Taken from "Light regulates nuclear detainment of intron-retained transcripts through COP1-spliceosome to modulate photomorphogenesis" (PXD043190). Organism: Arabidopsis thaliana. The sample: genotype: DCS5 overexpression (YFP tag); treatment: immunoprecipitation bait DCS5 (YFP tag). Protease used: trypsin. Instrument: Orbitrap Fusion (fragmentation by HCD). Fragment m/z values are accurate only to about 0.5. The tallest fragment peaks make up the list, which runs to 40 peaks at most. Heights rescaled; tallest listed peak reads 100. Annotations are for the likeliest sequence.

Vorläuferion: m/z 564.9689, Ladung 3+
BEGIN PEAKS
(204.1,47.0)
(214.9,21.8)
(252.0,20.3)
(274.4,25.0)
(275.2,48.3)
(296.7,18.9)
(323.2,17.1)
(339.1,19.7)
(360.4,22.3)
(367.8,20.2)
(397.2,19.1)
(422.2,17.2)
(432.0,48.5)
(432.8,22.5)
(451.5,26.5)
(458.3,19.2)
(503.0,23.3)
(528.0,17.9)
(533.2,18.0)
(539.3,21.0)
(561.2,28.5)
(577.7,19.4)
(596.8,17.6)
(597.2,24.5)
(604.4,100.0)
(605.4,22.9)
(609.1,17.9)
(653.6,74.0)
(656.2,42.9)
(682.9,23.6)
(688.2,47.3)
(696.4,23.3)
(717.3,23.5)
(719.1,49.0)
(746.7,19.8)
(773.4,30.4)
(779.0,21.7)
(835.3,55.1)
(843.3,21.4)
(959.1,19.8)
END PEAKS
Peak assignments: 204.1 (y2) | 275.2 (y3) | 503.0 (y5) | 604.4 (y6) | 717.3 (y7) | 252.0 (b3) | 323.2 (b4) | 367.8 (b8²⁺) | 432.0 (b9²⁺) | 653.6 (b13²⁺) | 605.4 (y6 13C)
Assignment: HGGAKDPAELLTDLAGK
Match confidence: 99%
Mods: none
Theoretical neutral mass: 1691.8842 Da
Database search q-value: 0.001
Measured neutral mass: 1691.885 Da
Residues whose order the peaks leave open: H1-G3, K5-A8, G16-K17